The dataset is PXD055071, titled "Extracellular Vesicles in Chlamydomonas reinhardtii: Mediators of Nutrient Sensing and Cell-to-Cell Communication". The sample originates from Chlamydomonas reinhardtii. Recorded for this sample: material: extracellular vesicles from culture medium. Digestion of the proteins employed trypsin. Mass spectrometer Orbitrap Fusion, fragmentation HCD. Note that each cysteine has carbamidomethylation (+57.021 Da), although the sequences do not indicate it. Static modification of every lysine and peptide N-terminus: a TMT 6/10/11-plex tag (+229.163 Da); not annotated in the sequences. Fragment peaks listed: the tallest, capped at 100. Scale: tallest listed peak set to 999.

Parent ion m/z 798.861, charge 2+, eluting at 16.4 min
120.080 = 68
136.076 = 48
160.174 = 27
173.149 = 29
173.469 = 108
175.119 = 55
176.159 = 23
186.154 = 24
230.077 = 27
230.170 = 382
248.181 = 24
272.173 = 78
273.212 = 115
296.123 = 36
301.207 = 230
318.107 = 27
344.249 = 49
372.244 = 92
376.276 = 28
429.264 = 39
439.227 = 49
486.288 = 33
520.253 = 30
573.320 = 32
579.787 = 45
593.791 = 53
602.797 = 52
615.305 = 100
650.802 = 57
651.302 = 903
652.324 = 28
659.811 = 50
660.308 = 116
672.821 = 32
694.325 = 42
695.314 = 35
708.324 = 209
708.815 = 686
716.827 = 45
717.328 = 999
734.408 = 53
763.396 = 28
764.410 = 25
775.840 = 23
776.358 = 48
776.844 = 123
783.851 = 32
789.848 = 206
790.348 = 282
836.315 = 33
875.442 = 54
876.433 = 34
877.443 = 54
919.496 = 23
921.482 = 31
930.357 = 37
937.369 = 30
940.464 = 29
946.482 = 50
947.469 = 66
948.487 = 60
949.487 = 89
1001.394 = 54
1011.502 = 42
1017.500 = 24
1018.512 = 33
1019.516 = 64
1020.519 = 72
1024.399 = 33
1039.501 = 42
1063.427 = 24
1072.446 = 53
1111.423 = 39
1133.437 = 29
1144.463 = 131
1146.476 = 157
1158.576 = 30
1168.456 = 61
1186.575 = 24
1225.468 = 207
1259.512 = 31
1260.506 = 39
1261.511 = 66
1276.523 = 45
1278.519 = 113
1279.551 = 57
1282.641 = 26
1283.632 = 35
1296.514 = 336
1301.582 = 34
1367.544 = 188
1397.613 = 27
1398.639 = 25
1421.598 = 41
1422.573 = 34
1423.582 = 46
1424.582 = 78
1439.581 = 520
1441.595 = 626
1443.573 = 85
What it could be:
#1 AAGGSSTGGAAFDNY, carrying a sodium ion in place of a proton (+21.982 Da) at an undetermined site	90%
Organism: Chlamydomonas reinhardtii
Annotation: 296.123 [y2], 836.315 [y8], 937.369 [y9], 1024.399 [y10], 1111.423 [y11], 1168.456 [y12], 1225.468 [y13], 1296.514 [y14], 301.207 [b1], 372.244 [b2], 429.264 [b3], 486.288 [b4], 573.320 [b5], 875.442 [b9], 946.482 [b10], 1017.500 [b11], 1301.582 [b13], 1278.519 [y14-18], 1397.613 [b14-18], 273.212 [a1], 344.249 [a2], 789.848 [parent-18(2+)], 790.348 [parent-17(2+)], 120.080 [immonium F], 136.076 [immonium Y], 230.170 [cleaved tag]